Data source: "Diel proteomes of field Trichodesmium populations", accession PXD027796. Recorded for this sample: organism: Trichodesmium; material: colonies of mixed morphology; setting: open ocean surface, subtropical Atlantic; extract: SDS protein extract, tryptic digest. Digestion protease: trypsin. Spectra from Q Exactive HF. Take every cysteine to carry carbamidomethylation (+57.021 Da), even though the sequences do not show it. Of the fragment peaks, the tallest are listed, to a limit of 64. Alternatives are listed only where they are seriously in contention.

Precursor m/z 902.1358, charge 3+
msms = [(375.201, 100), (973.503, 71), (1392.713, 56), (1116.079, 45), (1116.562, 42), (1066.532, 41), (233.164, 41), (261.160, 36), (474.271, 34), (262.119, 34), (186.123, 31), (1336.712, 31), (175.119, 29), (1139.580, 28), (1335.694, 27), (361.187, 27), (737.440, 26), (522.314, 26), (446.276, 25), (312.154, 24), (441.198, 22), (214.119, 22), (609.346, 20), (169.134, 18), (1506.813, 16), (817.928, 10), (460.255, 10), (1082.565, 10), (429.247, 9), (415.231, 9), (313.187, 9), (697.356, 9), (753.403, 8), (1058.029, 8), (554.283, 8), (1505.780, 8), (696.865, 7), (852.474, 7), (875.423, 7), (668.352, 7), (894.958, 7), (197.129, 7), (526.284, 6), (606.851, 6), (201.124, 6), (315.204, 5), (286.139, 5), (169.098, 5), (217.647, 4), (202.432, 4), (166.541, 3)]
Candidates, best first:
1) IFNVVGEPVDELGPVGTEDKSPIHR (confidence 0.99)
Modified residues: none
Formula: C120H190N32O39
Theoretical neutral mass: 2703.3868 Da
Precursor error: -0.5 ppm
Matched intensity: 79%
Cleavages seen: 16 of 24
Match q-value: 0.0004
Order not shown by the fragments: I1-F2, G6-E7, P8-D10, P14-V15, T17-E18, P22-H24
Annotation: b3 (375.201), y18^2+ (973.503), y13 (1392.713), y20^2+ (1066.532), a2 (233.164), b2 (261.160), b4 (474.271), internal FN (262.119), internal NV-28 (186.123), y1 (175.119), y10 (1139.580), y12 (1335.694), internal FNV (361.187), y6 (737.440), y4 (522.314), a4 (446.276), internal PVD (312.154), internal EPVD (441.198), internal NV (214.119), y5 (609.346), internal PV-28 (169.134), y15^2+ (817.928), internal FNVV (460.255), y9 (1082.565), internal NVV (313.187), y14^2+ (753.403), y20-17^2+ (1058.029), internal PVDEL (554.283), y13^2+ (696.865), y7 (852.474), y12^2+ (668.352), internal PV (197.129), internal VGE (286.139)